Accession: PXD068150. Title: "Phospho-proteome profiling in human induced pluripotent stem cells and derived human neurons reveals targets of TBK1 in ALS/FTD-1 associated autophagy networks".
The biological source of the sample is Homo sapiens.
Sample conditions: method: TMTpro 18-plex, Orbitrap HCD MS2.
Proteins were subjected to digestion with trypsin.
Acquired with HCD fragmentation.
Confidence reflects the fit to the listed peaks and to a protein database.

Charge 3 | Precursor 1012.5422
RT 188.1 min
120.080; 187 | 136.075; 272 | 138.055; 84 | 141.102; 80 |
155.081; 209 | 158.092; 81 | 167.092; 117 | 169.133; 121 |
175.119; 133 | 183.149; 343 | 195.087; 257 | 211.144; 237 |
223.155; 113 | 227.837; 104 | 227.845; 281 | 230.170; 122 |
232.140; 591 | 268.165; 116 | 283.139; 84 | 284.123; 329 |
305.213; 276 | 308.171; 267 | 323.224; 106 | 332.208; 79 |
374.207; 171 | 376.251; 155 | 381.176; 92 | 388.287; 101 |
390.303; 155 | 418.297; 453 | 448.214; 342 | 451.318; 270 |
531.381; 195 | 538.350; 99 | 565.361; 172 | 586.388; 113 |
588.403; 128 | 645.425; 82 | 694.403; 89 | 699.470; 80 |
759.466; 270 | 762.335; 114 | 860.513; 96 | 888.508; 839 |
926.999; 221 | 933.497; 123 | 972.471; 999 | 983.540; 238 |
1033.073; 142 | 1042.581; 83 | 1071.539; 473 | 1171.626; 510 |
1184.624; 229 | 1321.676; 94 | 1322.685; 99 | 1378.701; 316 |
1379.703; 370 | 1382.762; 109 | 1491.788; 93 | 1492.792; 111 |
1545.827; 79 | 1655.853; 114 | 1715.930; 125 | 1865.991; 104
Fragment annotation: 175.119 y1 +R, 232.140 y2 +G, 448.214 y4 +TD, 762.335 y8, 972.471 y10 +PL, 1071.539 y11 +V, 1184.624 y12 +I, 1321.676 y13 +H, 1378.701 y14 +G, 1491.788 y15 +I, 418.297 b1 +[TMTpro]-I, 531.381 b2 +L, 588.403 b3 +G, 645.425 b4 +G, 759.466 b5 +N, 888.508 b6 +E, 1042.581 b8 +PG, 1171.626 b9 +E, 158.092 y1-NH3, 390.303 a1, 860.513 a6, 155.081 int. PG, 167.092 int. GH-CO, 183.149 int. PI-CO, 195.087 int. GH, 211.144 int. PI, 268.165 int. PLG, 284.123 int. EPG, 308.171 int. IGH, 374.207 int. PIY, 381.176 int. PGEP, 136.075 immonium Y, 305.213 cleaved tag, 1322.685 y13 M+1, 1379.703 y14 M+1, 1492.792 y15 M+1
Proposed sequence: [TMTpro]-ILGGNEPGEPIYIGHIVPLGAADTDGR, 99%
Chemical formula: C129[13C]7H216N34[15N]2O42
Theoretical neutral mass: 3034.6048 Da
Error: -0.0 ppm
Explained intensity: 72%
Cleavages seen: 18 of 26
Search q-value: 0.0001
Protein's organism: Homo sapiens
Order not fixed by the main ion series: P7-G8, P10-Y12, P18-L19, G20-D23, T24-D25